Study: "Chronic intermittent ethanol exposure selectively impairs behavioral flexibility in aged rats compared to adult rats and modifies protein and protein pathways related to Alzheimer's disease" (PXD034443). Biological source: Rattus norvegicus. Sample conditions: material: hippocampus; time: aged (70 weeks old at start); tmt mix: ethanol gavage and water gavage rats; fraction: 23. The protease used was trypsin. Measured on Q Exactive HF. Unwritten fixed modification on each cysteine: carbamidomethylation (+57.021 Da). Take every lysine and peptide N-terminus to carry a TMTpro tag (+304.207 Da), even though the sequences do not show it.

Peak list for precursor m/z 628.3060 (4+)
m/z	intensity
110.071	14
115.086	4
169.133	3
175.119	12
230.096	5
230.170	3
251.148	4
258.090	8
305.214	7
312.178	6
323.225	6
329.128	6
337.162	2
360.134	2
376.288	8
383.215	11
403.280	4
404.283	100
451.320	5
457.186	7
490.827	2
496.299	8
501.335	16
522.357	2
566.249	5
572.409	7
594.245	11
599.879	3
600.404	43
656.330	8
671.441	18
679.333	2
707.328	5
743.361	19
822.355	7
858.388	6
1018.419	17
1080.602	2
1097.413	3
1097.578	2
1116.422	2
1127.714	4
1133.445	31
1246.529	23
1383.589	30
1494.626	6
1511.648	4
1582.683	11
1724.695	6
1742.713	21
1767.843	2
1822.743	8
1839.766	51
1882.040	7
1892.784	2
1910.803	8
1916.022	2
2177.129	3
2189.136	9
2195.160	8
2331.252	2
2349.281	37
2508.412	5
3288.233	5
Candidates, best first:
  VPVAPCAQHLDCDSCLAHR (99%)
Mods: only the fixed ones; Chemical formula: C98[13C]7H169N31[15N]2O32S3; Calculated monoisotopic mass: 2509.1949 Da; Precursor mass error: -0.0 ppm; Explained intensity: 80%; Cleavages seen: 18 of 18; Neutral mass: 2509.195 Da
Fragment assignments:
110.071	14	imm(H)
115.086	4	n/a
169.133	3	n/a
175.119	12	y1
230.096	5	internal-PC-28
230.170	3	n/a
251.148	4	internal-HL
258.090	8	internal-PC
305.214	7	cleaved tag
312.178	6	y2
323.225	6	n/a
329.128	6	internal-APC
337.162	2	internal-AQH
360.134	2	internal-CAQ
376.288	8	a1
383.215	11	y3
403.280	4	n/a
404.283	100	b1
451.320	5	n/a
457.186	7	internal-PCAQ
490.827	2	n/a
496.299	8	y4
501.335	16	b2
522.357	2	n/a
566.249	5	n/a
572.409	7	a3
594.245	11	internal-PCAQH
599.879	3	n/a
600.404	43	b3
656.330	8	y5
671.441	18	b4
679.333	2	n/a
707.328	5	internal-PCAQHL
743.361	19	y6
822.355	7	n/a
858.388	6	y7
1018.419	17	y8
1080.602	2	n/a
1097.413	3	n/a
1097.578	2	n/a
1116.422	2	y9-17
1127.714	4	n/a
1133.445	31	y9
1246.529	23	y10
1383.589	30	y11
1494.626	6	y12-17
1511.648	4	y12
1582.683	11	y13
1724.695	6	y14-18
1742.713	21	y14
1767.843	2	b13
1822.743	8	y15-17
1839.766	51	y15
1882.040	7	n/a
1892.784	2	y16-18
1910.803	8	y16
1916.022	2	n/a
2177.129	3	n/a
2189.136	9	n/a
2195.160	8	n/a
2331.252	2	n/a
2349.281	37	n/a
2508.412	5	n/a
3288.233	5	n/a